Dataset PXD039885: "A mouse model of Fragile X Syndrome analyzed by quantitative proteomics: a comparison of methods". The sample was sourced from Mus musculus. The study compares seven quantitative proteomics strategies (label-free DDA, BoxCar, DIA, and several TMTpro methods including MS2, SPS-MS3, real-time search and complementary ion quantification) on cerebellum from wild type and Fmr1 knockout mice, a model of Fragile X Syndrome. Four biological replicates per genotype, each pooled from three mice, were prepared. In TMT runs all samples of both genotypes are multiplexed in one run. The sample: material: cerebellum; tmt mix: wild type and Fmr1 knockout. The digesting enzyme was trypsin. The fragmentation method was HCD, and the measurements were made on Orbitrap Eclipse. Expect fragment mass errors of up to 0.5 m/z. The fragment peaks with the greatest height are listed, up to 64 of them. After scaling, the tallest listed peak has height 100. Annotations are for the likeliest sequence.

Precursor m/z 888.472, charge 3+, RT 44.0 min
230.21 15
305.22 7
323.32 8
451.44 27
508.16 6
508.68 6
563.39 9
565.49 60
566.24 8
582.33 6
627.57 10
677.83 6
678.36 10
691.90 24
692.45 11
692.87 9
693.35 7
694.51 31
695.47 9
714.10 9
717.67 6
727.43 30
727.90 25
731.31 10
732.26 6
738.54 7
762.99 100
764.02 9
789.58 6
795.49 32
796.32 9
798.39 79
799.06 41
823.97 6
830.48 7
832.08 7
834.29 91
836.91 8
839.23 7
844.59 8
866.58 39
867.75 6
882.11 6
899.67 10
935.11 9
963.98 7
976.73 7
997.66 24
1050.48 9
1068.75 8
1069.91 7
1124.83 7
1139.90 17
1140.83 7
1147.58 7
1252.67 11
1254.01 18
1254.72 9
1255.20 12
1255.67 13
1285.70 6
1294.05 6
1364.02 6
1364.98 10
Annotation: 451.44 y1, 565.49 y3, 694.51 y4, 795.49 y5, 866.58 y6, 997.66 y7, 1068.75 y8, 963.98 y16^2, 1124.83 b4, 627.57 b5^2, 691.90 b6^2, 727.43 b7^2, 762.99 b8^2, 798.39 b9^2, 834.29 b10^2, 935.11 b12^2, 1050.48 b14^2, 789.58 b9-18^2, 976.73 b13-18^2, 899.67 y15^2 or b11^2, 695.47 y4 isotope, 796.32 y5 isotope, 867.75 y6 isotope
Candidate sequences:
* [TMTpro]-K[TMTpro]EEEEEAAAAMATEGGK[TMTpro]: 0.99
Monoisotopic mass: 2662.3941 Da
Explained intensity: 61%
Bonds covered: 13 of 16
Protein: Transcription factor Sp4 (Sp4, Q62445)
Measured neutral mass: 2662.394 Da